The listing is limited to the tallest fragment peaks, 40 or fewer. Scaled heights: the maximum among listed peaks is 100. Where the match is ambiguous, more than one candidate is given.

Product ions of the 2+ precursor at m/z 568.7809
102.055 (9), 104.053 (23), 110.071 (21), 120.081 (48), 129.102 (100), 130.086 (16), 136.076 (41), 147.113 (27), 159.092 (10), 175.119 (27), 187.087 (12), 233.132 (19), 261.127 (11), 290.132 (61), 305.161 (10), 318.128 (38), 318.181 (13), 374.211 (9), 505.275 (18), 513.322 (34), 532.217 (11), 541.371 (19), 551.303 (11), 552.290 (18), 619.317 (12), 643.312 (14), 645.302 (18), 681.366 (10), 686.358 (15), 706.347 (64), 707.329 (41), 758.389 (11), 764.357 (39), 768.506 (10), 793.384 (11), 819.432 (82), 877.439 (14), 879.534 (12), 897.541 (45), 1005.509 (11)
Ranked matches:
1) MWLSNSSVGR 0.99
Mods: none
Molecular formula: C48H77N15O15S
Calculated mass: 1135.5444 Da
Precursor error: +2.5 ppm
Backbone bonds with an ion: 6 of 9
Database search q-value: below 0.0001
Neutral mass: 1135.547 Da
Order not shown by the fragments: S6-G9
Peak annotations: 104.053 Imm-M, 159.092 Imm-W, 175.119 y1, 290.132 a2, 318.128 b2, 505.275 y5, 619.317 y6, 706.347 y7, 819.432 y8, 1005.509 y9

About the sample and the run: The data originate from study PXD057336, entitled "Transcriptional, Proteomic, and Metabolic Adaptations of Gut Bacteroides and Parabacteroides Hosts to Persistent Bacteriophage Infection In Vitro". Peptides were generated by digestion with trypsin. These are HCD spectra acquired on Orbitrap Exploris 480.